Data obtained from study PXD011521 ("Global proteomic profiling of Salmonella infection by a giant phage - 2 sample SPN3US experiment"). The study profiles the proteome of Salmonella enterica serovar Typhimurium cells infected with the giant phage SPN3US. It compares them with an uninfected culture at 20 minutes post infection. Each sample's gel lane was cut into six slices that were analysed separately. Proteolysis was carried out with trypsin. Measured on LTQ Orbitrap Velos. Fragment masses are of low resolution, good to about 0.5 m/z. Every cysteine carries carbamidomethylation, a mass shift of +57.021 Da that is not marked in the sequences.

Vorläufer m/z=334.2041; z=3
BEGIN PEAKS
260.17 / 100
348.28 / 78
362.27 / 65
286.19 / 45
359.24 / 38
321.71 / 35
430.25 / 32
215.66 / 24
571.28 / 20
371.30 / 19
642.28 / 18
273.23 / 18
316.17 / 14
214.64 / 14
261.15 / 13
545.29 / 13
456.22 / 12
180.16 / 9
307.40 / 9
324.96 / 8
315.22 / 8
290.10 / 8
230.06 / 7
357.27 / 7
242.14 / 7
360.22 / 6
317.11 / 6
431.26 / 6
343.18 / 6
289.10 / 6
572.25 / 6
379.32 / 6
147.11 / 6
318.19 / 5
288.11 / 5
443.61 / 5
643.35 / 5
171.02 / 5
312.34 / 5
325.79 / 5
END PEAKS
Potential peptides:
* DKVLDAVLK: secure, 99%
Molecular formula: C45H81N11O14; Intensity explained: 72%; Bonds covered: 7 of 8; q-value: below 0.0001; Observed mass: 999.590 Da; Order not fixed by the main ion series: D1-K2
Assigned peaks:
BEGIN PEAKS
260.17 / 100 [y2]
348.28 / 78 [unknown]
362.27 / 65 [b7-H2O^2]
286.19 / 45 [b5^2]
359.24 / 38 [y3]
321.71 / 35 [b6^2]
430.25 / 32 [y4]
215.66 / 24 [y4^2]
571.28 / 20 [b5]
371.30 / 19 [b7^2]
642.28 / 18 [b6]
273.23 / 18 [y5^2]
316.17 / 14 [unknown]
214.64 / 14 [unknown]
261.15 / 13 [unknown]
545.29 / 13 [y5]
456.22 / 12 [b4]
180.16 / 9 [y3^2]
307.40 / 9 [unknown]
324.96 / 8 [unknown]
315.22 / 8 [a3]
290.10 / 8 [unknown]
230.06 / 7 [unknown]
357.27 / 7 [unknown]
242.14 / 7 [y2-H2O]
360.22 / 6 [y3 13C]
317.11 / 6 [unknown]
431.26 / 6 [y4 13C]
343.18 / 6 [b3]
289.10 / 6 [unknown]
572.25 / 6 [b5 13C]
379.32 / 6 [y7^2]
147.11 / 6 [y1]
318.19 / 5 [unknown]
288.11 / 5 [unknown]
443.61 / 5 [unknown]
643.35 / 5 [b6 13C]
171.02 / 5 [unknown]
312.34 / 5 [unknown]
325.79 / 5 [unknown]
END PEAKS